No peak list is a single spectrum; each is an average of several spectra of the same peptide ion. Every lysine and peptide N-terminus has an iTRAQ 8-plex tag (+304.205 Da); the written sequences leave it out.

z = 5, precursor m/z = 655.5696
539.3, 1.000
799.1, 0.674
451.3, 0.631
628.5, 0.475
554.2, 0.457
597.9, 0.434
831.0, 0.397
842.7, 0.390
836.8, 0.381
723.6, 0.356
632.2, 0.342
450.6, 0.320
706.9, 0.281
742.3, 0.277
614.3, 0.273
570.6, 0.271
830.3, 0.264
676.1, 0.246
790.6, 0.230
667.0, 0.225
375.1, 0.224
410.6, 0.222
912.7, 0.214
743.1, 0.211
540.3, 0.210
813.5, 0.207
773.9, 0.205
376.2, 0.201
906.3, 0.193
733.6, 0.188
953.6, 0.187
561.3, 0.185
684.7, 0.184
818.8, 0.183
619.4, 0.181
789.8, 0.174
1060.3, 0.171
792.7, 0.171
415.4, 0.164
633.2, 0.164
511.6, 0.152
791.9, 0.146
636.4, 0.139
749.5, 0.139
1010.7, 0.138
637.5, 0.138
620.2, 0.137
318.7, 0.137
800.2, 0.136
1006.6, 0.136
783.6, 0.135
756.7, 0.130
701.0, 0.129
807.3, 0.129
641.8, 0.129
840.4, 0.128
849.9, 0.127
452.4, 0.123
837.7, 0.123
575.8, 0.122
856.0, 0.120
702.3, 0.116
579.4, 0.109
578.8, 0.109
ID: AYPLADSQLSITILDLVQQATNYK
Assignment confidence: 0.99
Could also be: none close
Chemical formula: C134[13C]14H241N35[15N]2O45
Calculated monoisotopic mass: 3272.8118 Da
Fragment annotation: 451.3 y(1); 614.3 y(2); 415.4 y(4)^2; 628.5 y(8)^2; 799.1 y(11)^2; 906.3 y(13)^2; 539.3 b(2); 636.4 b(3); 749.5 b(4); 953.6 b(15)^2 or y(14)-H2O^2; 452.4 y(1)+i; 540.3 b(2)+i

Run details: Sample organism: Arabidopsis thaliana. Fragmentation used: CID. Expect fragment mass errors of up to 0.5 m/z.